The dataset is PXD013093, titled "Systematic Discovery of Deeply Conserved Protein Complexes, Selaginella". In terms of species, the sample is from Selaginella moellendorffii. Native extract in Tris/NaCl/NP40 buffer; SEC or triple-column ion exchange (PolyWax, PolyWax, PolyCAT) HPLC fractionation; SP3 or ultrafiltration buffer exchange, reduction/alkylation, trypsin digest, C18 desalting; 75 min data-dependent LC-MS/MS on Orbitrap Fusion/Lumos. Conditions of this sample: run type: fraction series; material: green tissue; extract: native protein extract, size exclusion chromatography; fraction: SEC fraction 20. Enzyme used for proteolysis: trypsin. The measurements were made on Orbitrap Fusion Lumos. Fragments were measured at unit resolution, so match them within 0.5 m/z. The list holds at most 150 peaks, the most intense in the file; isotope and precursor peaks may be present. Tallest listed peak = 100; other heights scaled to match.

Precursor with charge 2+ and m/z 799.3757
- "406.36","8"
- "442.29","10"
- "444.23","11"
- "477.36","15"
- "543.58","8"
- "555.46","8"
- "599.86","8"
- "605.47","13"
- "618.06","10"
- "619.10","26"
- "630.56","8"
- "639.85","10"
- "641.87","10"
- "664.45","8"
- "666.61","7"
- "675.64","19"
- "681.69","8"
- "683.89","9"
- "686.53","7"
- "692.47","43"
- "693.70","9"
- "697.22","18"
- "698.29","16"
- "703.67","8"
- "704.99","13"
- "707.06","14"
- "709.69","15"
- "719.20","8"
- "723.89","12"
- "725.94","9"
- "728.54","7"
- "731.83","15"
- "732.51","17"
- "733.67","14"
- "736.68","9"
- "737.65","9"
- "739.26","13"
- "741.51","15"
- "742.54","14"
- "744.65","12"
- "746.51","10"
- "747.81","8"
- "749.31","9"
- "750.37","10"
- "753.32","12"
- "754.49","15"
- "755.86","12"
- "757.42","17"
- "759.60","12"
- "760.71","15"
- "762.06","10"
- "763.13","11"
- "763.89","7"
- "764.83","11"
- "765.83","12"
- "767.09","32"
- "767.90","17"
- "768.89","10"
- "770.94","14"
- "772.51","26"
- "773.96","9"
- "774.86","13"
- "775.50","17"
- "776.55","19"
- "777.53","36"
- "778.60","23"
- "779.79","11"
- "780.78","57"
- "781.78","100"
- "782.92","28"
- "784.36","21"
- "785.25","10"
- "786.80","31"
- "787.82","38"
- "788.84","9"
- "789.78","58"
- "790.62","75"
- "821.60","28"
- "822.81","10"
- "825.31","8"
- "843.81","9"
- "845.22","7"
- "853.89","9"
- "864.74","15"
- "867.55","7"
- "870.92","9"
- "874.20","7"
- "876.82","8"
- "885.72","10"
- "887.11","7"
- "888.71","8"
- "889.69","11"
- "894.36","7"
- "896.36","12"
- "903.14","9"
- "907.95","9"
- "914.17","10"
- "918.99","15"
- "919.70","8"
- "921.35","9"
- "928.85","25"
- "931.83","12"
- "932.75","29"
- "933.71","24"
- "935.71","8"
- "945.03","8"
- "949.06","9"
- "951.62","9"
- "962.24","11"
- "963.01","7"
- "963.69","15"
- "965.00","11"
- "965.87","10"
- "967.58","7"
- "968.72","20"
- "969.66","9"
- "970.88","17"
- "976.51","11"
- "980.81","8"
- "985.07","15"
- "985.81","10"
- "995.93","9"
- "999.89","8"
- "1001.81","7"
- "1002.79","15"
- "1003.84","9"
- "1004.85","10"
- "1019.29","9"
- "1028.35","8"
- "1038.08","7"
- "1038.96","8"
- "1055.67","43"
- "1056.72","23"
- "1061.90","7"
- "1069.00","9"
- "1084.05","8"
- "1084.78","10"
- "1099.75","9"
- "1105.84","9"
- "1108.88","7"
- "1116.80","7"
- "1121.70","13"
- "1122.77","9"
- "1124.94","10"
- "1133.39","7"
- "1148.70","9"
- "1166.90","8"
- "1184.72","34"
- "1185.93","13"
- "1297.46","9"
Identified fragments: y4 at 406.36 | y5 at 477.36 | y6 at 605.47 | b6 at 630.56 | y7 at 692.47 | b7 at 777.53 | b7 iso1 at 778.60 | parent-H2O++ at 790.62 | y8 at 821.60 | y10 at 1055.67 | y10 iso1 at 1056.72 | b10 at 1121.70 | b10 iso1 at 1122.77 | y11 at 1184.72
Interpretation: VSNLESFESQAGSSR
Estimated confidence: almost certain
Chemical formula: C65H104N20O27
Monoisotopic mass: 1596.7380 Da
Error: -0.7 ppm
Matched intensity: 17%
Protein: Agenet domain-containing protein (SELMODRAFT_415212, D8RVD7)
Position in protein: 362-376
Taxon: Selaginella moellendorffii
Measured neutral mass: 1596.737 Da
Residues whose order the peaks leave open: V1-L4, G12-R15